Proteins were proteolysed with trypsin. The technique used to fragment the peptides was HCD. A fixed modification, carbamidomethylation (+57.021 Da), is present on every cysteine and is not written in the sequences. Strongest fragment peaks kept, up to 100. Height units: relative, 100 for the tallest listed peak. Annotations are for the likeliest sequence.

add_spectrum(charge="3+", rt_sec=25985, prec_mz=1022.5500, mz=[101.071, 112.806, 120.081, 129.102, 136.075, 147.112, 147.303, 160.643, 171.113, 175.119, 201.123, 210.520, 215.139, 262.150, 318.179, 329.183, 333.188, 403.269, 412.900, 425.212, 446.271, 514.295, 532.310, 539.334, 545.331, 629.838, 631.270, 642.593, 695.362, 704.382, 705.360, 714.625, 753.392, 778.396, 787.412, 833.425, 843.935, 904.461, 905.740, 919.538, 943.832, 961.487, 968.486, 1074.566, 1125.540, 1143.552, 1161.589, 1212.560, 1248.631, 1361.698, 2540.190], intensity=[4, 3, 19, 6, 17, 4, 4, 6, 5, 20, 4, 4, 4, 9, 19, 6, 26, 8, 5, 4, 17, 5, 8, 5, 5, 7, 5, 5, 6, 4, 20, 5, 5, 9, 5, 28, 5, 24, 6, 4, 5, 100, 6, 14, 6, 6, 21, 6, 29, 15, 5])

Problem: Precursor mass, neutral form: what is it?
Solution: The neutral mass is 3064.628 Da, from (m/z − 1.00728) × 3.

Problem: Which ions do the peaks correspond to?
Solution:
175.119,y1 +R
262.150,y2 +S
333.188,y3 +A
446.271,y4 +I
545.331,y5 +V
705.360,y6 +C
833.425,y7 +Q
904.461,y8 +A
961.487,y9 +G
1074.566,y10 +L
1161.589,y11 +S
1248.631,y12 +S
1361.698,y13 +L
171.113,b2 +VA
318.179,b3 +F
532.310,b5 +IT
629.838,b14 2+
695.362,b15 2+ +M
514.295,b5-H2O
787.412,b17-H2O 2+
843.935,b18-H2O 2+
201.123,int(LS)
215.139,int(IT)
329.183,int(ITGG)
101.071,immonium Q
120.081,immonium F

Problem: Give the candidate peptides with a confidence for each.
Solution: VAFITGGGTGLGK[Acetyl]GMTTLLSSLGAQCVIASR, probability 90%

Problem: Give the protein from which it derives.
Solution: 2,4-dienoyl-CoA reductase [(3E)-enoyl-CoA-producing], mitochondrial (DECR1, Q16698), residues 61 to 91.